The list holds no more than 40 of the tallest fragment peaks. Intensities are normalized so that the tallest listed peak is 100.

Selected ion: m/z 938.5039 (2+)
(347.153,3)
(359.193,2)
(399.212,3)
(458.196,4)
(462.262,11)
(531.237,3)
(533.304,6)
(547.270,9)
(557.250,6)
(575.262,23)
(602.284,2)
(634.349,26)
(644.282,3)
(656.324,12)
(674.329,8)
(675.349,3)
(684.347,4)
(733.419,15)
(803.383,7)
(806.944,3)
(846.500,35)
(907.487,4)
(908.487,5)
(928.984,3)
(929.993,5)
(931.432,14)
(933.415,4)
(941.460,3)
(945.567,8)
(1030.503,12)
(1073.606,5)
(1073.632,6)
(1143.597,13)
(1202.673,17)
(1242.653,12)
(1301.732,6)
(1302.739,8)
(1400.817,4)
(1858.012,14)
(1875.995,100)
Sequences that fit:
* STGTEVVEQVIVTASTVR (confidence 0.99)
Mass error: -0.9 ppm
Bonds covered: 11 of 17
Source protein: TonB-dependent receptor (CCNA_00210, A0A0H3C4Q2)
Location: 27-44
Peptide ends: one end was not made by the enzyme
Order not fixed by the main ion series: S1-T4, S15-R18
Ions assigned: 1875.995 (precursor); 846.500 (y8); 634.349 (y6); 575.262 (b6); 1202.673 (y11); 733.419 (y7); 931.432 (b9); 1143.597 (b11); 1242.653 (b12); 656.324 (b7-H2O); 1030.503 (b10); 462.262 (y4); 547.270 (a6); 674.329 (b7); 945.567 (y9); 1302.739 (y12 M+1); 803.383 (b8); 557.250 (b6-H2O); 1073.632 (y10); 533.304 (y5); 1301.732 (y12); 929.993 (precursor-NH3²⁺); 458.196 (b5-H2O); 1400.817 (y13); 806.944 (y15-H2O²⁺); 347.153 (b4); 359.193 (internal VTAS)

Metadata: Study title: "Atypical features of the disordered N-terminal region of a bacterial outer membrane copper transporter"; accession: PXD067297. The sample was prepared from Caulobacter vibrioides NA1000. Recorded for this sample: strain: NA1000; medium: PYE. The proteins had been digested by trypsin. For these measurements the instrument was timsTOF Pro.